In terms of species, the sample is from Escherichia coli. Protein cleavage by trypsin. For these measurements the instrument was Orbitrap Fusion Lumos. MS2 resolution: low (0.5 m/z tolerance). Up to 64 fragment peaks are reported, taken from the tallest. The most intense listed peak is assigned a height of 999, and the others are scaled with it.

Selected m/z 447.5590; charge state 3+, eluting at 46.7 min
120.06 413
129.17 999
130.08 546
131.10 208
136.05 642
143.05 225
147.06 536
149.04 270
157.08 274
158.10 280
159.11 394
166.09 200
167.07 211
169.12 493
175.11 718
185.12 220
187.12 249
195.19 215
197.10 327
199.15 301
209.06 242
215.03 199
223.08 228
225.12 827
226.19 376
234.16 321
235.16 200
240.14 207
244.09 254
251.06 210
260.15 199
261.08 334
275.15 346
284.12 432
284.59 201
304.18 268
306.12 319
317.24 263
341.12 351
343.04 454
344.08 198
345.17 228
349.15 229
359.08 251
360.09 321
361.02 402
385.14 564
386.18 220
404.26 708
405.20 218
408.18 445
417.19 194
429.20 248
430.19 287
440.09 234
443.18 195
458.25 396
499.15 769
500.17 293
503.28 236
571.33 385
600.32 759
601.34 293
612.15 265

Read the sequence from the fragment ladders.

In neutral form, the 3+ precursor at m/z 447.5590 has a mass of 1339.655 Da.

y ions, from the C-terminus, starting at water plus a proton (19.018):
y1 147.06: +128.04 = K/Q
y2 260.15: +113.09 = L/I
y3 317.24: +57.09 = G
y4 404.26: +87.02 = S
y5 503.28: +99.02 = V
y6 600.32: +97.04 = P
Mass difference, last y ion to MH+: 740.34 = a stretch of undetermined residues

b series from the N-terminal end, starting value H+ (1.007):
b2 225.12: +224.11 = maybe H + S; order not shown
b3 385.14: +160.02 = C(+57.02)
b4 499.15: +114.01 = N

Between the cleavages of b 499.15 and y 600.32, by the precursor mass: 242.20 = maybe E + L/I, or K/Q + N; order not shown

From these steps alone: [224.11]C[+57.0215]N[242.20]PVSGL(K/Q). I and L are not distinguished.

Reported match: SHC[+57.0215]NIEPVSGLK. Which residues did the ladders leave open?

- SH: calculated 224.091, observed 224.11
- IE: calculated 242.127, observed 242.20
Total: 1339.655 Da calculated, 1339.655 Da from the precursor.

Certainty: 99%
Labelled peaks: 147.06 y1, 197.10 a2, 225.12 b2, 260.15 y2, 317.24 y3, 385.14 b3, 404.26 y4, 405.20 y4 isotope, 499.15 b4, 500.17 b4 isotope, 503.28 y5, 600.32 y6, 601.34 y6 isotope